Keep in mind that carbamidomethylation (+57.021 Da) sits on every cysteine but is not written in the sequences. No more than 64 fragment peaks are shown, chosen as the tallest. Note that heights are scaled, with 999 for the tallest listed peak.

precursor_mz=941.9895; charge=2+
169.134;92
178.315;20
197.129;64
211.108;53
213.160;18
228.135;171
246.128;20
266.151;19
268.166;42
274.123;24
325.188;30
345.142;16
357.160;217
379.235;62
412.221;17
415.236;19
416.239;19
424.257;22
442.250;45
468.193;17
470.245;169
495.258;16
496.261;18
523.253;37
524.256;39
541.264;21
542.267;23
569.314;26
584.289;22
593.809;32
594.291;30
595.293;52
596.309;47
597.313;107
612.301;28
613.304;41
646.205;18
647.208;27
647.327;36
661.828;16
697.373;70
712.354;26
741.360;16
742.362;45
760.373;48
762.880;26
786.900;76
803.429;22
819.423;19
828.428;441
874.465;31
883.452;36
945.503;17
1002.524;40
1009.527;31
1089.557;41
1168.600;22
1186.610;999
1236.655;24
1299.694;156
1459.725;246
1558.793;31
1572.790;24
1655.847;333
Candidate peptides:
1. VQPVCLPSGAARPSETTL	99%
Mods: only the fixed ones
Elemental formula: C80H135N23O27S
Calculated monoisotopic mass: 1881.9618 Da
Precursor error: +1.4 ppm
Explained intensity: 75%
Species: Homo sapiens
Explained peaks: 1186.610: y12, 828.428: y16²⁺, 1655.847: y16, 1459.725: y14, 357.160: internal-PVC, 228.135: b2, 470.245: internal-PVCL, 1299.694: y13, 169.134: internal-PV-CO, 697.373: b6, 197.129: internal-PV, 211.108: b2-NH3, 1089.557: y11, 1002.524: y10, 647.327: y6, 883.452: y17-H2O²⁺, 593.809: y12²⁺, 1558.793: y15, 874.465: y8, 325.188: b3, 1236.655: b12, 274.123: internal-CL, 1168.600: y12-H2O, 424.257: b4, 803.429: y7, 584.289: b5, 246.128: internal-CL-CO, 819.423: y16-H2O²⁺, 945.503: y9

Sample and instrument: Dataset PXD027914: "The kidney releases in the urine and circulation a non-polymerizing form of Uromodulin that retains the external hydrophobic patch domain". Species of origin: Homo sapiens. Conditions of this sample: method: Orbitrap Fusion Lumos, chymotrypsin digest, EThcD. Protease: chymotrypsin. Spectra were acquired by HCD fragmentation.